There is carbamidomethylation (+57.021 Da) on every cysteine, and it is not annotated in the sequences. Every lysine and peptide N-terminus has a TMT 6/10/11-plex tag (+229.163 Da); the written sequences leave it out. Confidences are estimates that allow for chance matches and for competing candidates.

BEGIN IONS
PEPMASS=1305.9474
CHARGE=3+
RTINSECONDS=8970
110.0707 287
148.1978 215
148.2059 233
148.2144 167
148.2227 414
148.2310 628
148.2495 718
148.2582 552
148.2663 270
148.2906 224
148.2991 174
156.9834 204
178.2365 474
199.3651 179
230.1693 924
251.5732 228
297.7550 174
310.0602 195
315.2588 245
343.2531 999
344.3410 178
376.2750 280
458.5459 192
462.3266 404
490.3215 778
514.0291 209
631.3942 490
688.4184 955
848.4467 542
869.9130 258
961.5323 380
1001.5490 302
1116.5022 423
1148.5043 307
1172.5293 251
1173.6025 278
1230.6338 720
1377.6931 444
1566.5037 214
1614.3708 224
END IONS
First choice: LFPEGLDQTDM(+15.99)HGDSEYNIMFGPDICGPGTK
Assignment confidence: about even
Next best: LFPEGLDQTDMHGDSEYNIM(+15.99)FGPDICGPGTK - less likely
These differ only in where the modification sits.
Protein's organism: Felis catus
Fragment annotation for the first candidate:
* 110.07 = imm. H
* 230.17 = tag ion
* 315.26 = a_1
* 343.25 = b_1
* 376.28 = y_1
* 462.33 = a_2
* 490.32 = b_2
* 631.39 = y_4
* 688.42 = y_5
* 848.45 = y_6
* 961.53 = y_7
* 1001.55 = b_7
* 1173.60 = y_9
* 1377.69 = y_11

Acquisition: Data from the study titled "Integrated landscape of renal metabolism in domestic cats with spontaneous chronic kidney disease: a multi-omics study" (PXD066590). The analysed material came from Felis catus. Conditions of this sample: material: kidney cortex. Protease used: trypsin. Instrument used: Orbitrap Fusion Lumos.